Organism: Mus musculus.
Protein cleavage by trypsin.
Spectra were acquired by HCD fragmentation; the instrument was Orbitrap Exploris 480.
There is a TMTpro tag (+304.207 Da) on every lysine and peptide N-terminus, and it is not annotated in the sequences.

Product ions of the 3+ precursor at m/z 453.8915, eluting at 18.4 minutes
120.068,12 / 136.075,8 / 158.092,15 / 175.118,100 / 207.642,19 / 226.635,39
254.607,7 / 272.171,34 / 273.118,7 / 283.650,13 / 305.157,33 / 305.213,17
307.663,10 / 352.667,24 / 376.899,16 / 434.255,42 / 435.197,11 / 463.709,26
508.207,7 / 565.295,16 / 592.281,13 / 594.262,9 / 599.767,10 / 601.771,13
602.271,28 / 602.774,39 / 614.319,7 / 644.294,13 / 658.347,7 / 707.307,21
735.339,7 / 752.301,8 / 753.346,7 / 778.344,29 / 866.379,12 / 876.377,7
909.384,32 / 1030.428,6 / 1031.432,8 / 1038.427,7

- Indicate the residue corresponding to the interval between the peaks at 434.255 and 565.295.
  The gap equals 131.040 and corresponds to methionine (M), which has a residue mass of 131.040.

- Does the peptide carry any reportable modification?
  The answer is no.

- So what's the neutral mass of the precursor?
  1358.653 Da. Working: subtract the proton mass 1.00728 from the m/z, then multiply by 3.

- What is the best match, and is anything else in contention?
  1. EMADRYDR: 99%

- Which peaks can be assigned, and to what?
  y1 (175.118); y4^2+ (305.157); y7^2+ (463.709); b1 (434.255); b2 (565.295); y1-NH3 (158.092); y2-NH3 (273.118); y3-H2O (435.197); y4-NH3 (592.281); y5-NH3 (707.307); y6-NH3 (778.344); y7-NH3 (909.384); imm(Y) (136.075); intact tag (305.213)